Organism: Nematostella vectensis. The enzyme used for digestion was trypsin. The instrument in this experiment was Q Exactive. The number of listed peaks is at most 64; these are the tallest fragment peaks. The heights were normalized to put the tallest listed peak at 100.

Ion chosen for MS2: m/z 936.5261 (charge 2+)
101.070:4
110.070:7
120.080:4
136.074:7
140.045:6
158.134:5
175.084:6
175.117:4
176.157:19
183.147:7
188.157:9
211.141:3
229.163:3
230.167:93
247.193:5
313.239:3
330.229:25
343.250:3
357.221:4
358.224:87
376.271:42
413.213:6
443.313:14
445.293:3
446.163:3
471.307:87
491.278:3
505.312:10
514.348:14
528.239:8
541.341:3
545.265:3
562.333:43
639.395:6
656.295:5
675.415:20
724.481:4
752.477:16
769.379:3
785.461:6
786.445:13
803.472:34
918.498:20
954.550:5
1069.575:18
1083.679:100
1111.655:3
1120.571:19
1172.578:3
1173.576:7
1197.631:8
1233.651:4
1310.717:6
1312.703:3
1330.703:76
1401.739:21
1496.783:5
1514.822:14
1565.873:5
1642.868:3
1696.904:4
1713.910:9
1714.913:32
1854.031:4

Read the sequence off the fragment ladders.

The neutral mass of the precursor (m/z 936.5261, 2+) is 1871.038 Da.

y-ion series, C-terminus onward, starting at 19.018 (water plus a proton):
y1 376.271: +357.253 = K(+229.16)
y2 505.312: +129.041 = E
y3 562.333: +57.021 = G
y4 675.415: +113.082 = L/I
y5 803.472: +128.057 = Q
y6 918.498: +115.026 = D
y? 1120.571: +202.073 = possibly A + M, or D + S
y? 1233.651: +113.080 = L/I
y? 1330.703: +97.052 = P
y? 1401.739: +71.036 = A
y? 1514.822: +113.083 = L/I
Going from the last y ion to the whole peptide (MH+): 357.22 = Q with the terminal +229.16

Beginning at a proton (1.007), read the b ions from the N-terminus:
b1 358.224: +357.217 = Q with the terminal +229.16
b2 471.307: +113.083 = L/I
b4 639.395: +168.088 = possibly A + P
b5 752.477: +113.082 = L/I
b? 954.550: +202.073 = possibly A + M, or D + S
b? 1069.575: +115.025 = D
b? 1197.631: +128.056 = Q
b? 1310.717: +113.086 = L/I
b? 1496.783: +186.066 = possibly W, or A + D, or E + G
Taking water and the last b ion from MH+ leaves 357.25 = K(+229.16)

Result: [+229.1629]-QLAPL[202.073 Da]DQLGEK[+229.1629], incomplete where a mass is shown. Each L may be isoleucine.

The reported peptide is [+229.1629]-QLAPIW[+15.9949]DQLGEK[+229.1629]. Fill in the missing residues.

The gap of 202.073 is W[+15.9949], calculated 202.074.
Total: 1871.056 Da calculated, 1871.038 Da from the precursor.

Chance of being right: 0.90
Assigned peaks: 376.271 = y1, 505.312 = y2, 562.333 = y3, 675.415 = y4, 803.472 = y5, 918.498 = y6, 1120.571 = y7, 1233.651 = y8, 1330.703 = y9, 1401.739 = y10, 1514.822 = y11, 358.224 = b1, 471.307 = b2, 639.395 = b4, 752.477 = b5, 954.550 = b6, 1069.575 = b7, 1197.631 = b8, 1310.717 = b9, 1496.783 = b11, 785.461 = y5-H2O, 786.445 = y5-NH3, 1312.703 = y9-H2O, 330.229 = a1, 443.313 = a2, 514.348 = a3, 724.481 = a5, 183.147 = internal-PI-CO, 211.141 = internal-PI, 413.213 = internal-PIW[+15.9949], 446.163 = internal-W[+15.9949]DQ, 528.239 = internal-PIW[+15.9949]D, 656.295 = internal-PIW[+15.9949]DQ, 769.379 = internal-PIW[+15.9949]DQL, 101.070 = immonium Q, 230.167 = tag ion